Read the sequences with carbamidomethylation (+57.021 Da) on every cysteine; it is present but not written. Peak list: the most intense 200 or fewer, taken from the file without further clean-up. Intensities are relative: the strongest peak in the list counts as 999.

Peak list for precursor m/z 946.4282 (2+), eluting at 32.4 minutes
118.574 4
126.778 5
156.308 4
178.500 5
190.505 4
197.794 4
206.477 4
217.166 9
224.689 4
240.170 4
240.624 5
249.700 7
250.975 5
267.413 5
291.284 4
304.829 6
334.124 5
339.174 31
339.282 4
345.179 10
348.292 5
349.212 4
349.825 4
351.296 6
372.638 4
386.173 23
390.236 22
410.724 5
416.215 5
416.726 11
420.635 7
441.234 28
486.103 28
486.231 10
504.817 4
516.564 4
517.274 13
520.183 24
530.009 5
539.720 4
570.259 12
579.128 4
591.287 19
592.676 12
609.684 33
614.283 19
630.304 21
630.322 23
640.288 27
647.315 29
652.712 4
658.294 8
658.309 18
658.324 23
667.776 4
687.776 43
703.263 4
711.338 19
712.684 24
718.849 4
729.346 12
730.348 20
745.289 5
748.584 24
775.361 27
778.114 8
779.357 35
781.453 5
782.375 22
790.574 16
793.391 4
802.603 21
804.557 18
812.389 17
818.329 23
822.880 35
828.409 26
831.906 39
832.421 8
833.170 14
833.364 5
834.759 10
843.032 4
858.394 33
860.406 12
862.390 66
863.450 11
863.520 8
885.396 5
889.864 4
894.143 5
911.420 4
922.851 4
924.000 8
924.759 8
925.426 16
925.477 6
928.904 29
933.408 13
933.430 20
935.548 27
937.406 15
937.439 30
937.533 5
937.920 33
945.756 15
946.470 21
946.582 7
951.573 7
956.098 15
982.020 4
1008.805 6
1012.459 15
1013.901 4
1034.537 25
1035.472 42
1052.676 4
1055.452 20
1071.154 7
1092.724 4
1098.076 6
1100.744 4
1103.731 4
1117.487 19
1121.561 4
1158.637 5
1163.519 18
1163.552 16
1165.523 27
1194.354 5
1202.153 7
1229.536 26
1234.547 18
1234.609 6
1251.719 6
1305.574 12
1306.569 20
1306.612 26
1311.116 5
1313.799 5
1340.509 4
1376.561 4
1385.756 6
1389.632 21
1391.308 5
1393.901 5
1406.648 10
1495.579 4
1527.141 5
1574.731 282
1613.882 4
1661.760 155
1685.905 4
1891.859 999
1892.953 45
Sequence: TESPATAAETASEELDNR - 99%
Calculated monoisotopic mass: 1890.8443 Da; Bonds covered: 11 of 17; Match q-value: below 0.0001; Protein match: Structural maintenance of chromosomes protein 4 (SMC4, Q9NTJ3); Species: Homo sapiens; Order taken from the database: T1-E2, P4-A5, L15-R18
Fragment annotation: p+ 1891.859; y15+ 1574.731; y16+ 1661.760; y7+ 862.390; y15-NH3++ 779.357; y16-NH3++ 822.880; b9+ 858.394; p-NH3++ 937.920; p-H2O++ 937.439; b7-H2O+ 640.288; y6+ 775.361; y3-H2O+ 386.173; y13-NH3+ 1389.632; y14-H2O++ 730.348; y8+ 933.430; b12+ 1117.487; b8-H2O+ 711.338; b7+ 658.309; y10+ 1163.519; y11+ 1234.547; b11-H2O+ 1012.459; y4+ 517.274; b8+ 729.346; y12+ 1305.574; y13+ 1406.648

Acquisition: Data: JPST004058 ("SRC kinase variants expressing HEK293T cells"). Derived from Homo sapiens. Sample details: strain: HEK293T; material: cell lysate; extract: TiO2 phosphopeptide enrichment. The protein sample was treated with trypsin for digestion.